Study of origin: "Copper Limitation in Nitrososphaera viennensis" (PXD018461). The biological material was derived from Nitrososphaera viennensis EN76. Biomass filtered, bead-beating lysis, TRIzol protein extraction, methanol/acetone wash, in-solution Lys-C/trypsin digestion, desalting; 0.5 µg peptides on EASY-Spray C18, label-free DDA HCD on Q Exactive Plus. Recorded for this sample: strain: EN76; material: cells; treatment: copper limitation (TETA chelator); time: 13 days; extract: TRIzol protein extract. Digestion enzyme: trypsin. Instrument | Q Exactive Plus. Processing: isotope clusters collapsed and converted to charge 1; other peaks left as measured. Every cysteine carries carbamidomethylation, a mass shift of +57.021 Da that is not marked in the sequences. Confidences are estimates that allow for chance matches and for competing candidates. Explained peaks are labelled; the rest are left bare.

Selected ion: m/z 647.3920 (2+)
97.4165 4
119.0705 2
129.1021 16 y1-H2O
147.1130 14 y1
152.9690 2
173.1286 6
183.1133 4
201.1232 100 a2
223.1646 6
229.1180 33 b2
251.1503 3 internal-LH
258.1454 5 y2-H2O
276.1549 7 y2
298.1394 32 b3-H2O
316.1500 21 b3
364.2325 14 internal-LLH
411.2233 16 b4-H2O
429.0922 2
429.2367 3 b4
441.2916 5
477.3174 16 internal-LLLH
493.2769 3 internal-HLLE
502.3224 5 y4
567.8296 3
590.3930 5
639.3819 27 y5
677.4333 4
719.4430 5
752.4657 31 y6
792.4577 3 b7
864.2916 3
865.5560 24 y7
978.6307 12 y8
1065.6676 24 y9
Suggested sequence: DLSLLLHLLEK
Chance of being right: 0.99
Other candidates: none
Modifications: none | Elemental formula: C60H104N14O17 | Calculated monoisotopic mass: 1292.7704 Da | Precursor error: -0.7 ppm | Intensity explained: 89% | Cleavages seen: 8 of 10 | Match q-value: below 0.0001 | From protein: phosphoserine phosphatase (serB, A0A060HHJ7) | Position in protein: 202-212 | Organism: Nitrososphaera viennensis | Observed mass: 1292.769 Da | Residues the ladder does not order: D1-L2